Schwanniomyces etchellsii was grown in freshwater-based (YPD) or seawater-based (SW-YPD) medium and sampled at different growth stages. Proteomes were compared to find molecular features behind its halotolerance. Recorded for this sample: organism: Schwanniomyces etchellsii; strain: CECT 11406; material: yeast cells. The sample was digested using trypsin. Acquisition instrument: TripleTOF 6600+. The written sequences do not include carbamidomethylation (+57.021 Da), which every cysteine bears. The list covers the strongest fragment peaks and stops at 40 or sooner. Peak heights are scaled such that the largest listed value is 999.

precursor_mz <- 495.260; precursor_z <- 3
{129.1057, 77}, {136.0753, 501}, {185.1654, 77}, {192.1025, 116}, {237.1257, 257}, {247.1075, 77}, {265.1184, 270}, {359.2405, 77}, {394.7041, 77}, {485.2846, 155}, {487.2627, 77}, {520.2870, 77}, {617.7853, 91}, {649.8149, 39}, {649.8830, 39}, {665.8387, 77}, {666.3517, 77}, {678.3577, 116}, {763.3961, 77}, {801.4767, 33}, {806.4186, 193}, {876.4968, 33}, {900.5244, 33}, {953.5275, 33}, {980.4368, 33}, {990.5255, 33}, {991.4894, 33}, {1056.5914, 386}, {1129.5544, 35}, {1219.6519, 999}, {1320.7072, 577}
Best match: YTYSSTLSHLRR, probability 90%
PTMs: none | Chemical formula: C65H102N20O20 | Theoretical neutral mass: 1482.7579 Da | Share of listed intensity explained: 69% | Cleavages seen: 4 of 11 | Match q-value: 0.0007 | Neutral mass: 1482.758 Da
Peaks accounted for:
ion	m/z
Y immonium	136.0753
a2	237.1257
b2-H2O	247.1075
b2	265.1184
y8++	485.2846
y9-NH3++	520.2870
y9	1056.5914
y10	1219.6519
y11	1320.7072